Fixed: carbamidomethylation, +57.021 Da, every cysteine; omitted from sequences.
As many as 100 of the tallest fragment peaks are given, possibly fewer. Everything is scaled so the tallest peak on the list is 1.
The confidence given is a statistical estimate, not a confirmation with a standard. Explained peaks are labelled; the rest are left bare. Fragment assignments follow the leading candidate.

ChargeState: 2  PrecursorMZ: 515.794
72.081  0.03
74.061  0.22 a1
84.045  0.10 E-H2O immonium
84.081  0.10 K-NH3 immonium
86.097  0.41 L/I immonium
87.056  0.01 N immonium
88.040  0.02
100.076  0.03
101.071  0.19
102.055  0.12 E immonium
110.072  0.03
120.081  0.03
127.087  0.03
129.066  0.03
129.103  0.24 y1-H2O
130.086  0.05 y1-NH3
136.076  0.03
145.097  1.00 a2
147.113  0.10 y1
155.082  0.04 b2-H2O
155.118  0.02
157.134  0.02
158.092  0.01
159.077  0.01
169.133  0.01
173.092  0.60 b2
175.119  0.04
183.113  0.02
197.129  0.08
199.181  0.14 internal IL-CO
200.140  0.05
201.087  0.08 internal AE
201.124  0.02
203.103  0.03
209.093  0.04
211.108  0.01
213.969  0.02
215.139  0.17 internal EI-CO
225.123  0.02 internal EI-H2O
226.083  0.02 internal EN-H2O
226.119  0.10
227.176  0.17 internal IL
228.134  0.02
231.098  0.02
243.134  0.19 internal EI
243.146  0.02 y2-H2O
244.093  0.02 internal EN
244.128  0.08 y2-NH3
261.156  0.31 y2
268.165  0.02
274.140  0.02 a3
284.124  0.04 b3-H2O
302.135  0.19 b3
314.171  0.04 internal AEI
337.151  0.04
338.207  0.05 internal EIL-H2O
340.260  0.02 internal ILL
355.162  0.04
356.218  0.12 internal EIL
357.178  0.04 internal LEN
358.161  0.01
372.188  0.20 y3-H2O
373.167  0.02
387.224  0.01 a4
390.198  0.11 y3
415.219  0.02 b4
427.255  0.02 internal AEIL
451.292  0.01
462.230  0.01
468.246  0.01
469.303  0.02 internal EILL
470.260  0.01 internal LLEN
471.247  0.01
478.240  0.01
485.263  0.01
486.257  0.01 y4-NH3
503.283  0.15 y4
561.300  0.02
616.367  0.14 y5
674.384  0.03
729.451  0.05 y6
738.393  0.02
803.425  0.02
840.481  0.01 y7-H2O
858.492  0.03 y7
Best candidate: TAEILLENK
Confidence: secure
Modifications: none; Calculated monoisotopic mass: 1029.5706 Da; Matched intensity: 82%; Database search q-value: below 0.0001; Precursor neutral mass: 1029.573 Da; Residues whose order the peaks leave open: T1-A2

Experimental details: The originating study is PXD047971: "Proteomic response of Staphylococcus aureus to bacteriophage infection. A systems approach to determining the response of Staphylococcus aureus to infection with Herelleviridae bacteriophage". The sample derives from Staphylococcus aureus. Recorded for this sample: strain: SA191REV (sequence type 239); material: cells; medium: LB. The digestion used trypsin. The instrument in this experiment was Q Exactive HF.